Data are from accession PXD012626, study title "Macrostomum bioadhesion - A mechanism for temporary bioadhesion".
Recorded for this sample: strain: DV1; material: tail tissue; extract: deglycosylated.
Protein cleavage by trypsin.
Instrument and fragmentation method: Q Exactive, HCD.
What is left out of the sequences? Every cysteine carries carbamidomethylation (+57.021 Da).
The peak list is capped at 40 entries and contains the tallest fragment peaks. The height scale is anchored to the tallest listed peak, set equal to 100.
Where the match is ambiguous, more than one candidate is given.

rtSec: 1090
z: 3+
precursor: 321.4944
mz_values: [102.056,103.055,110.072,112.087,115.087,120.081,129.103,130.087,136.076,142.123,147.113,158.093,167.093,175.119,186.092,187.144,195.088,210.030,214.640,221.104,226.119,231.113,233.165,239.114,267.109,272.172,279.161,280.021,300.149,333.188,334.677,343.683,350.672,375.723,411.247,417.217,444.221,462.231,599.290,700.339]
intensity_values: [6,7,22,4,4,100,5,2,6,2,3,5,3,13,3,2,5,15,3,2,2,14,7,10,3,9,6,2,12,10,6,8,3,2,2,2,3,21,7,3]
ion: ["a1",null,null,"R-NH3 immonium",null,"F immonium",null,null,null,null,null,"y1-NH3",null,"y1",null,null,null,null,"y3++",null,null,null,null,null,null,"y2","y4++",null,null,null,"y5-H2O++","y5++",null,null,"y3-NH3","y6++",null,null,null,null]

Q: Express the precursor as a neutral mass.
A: The calculation (m/z − 1.00728) × 3 returns 961.461 Da.

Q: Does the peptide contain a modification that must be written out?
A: No.

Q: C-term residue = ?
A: Arginine (R).

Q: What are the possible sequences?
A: {"EFEERPR": "confident"}

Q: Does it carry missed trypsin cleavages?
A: Missed cleavages: none.